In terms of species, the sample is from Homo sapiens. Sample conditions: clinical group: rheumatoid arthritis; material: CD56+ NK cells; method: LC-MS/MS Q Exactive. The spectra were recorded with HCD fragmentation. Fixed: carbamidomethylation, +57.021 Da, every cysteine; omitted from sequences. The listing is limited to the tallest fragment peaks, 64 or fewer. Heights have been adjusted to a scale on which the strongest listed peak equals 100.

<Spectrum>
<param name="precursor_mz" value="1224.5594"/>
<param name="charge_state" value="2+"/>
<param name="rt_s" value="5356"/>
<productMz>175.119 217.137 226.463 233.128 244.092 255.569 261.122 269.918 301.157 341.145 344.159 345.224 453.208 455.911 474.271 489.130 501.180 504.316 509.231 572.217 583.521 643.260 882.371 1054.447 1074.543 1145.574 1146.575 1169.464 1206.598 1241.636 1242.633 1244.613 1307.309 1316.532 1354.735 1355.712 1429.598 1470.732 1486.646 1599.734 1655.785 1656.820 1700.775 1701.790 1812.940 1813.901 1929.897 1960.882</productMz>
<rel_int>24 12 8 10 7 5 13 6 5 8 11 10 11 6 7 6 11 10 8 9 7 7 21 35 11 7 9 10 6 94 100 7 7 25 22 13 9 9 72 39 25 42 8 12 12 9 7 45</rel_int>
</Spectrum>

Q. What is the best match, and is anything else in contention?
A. {"MIGGEPYTLGLFDTAGQEDYDR": "strong"}

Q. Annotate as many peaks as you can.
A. 1486.646 = y13+ | 1960.882 = y17+ | 1599.734 = y14+ | 1054.447 = y9+ | 1316.532 = y11+ | 175.119 = y1+ | 882.371 = y7+ | 1701.790 = y15+ 13C | 217.137 = a2+ | 453.208 = y3+ | 1169.464 = y10+ | 1429.598 = y12+ | 341.145 = internal-GGEP | 1700.775 = y15+ | 244.092 = internal-GGE

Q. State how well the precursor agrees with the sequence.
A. Theoretical m/z 1224.5548; mass error +3.7 ppm.

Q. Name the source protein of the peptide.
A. Cell division control protein 42 homolog (CDC42, P60953), residues 45 to 66.